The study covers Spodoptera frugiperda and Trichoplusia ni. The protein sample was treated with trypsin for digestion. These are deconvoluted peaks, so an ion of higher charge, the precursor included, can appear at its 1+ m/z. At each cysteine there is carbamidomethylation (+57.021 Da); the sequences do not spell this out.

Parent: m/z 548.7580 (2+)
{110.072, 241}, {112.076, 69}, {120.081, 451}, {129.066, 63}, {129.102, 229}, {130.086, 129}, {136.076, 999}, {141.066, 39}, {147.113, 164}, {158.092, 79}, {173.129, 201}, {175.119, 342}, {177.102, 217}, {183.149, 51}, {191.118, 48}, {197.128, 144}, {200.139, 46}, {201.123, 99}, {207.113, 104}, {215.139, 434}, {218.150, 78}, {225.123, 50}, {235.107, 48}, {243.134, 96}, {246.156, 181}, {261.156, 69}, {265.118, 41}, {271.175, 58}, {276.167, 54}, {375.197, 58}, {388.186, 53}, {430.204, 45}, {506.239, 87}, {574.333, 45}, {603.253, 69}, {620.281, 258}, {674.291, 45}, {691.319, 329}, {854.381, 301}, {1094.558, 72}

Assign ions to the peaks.
immonium Y	136.08
y1-NH3+	158.09
y1+	175.12
YA-CO internal	207.11
a2+	215.14
b2-H2O+	225.12
YA internal	235.11
b2+	243.13
y2+	246.16
y3+	375.20
b3-H2O+	388.19
y4+	506.24
y5-NH3+	603.25
y5+	620.28
y6-NH3+	674.29
y6+	691.32
y7+	854.38

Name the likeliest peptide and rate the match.
ELYANMEAR
Reliability: near certain

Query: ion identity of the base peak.
Identity of m/z 136.076: immonium Y - the immonium ion of tyrosine.

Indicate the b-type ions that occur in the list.
b2.

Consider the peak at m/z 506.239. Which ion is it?
m/z 506.239 represents y4+, namely the last 4 residues (MEAR), charge 1+.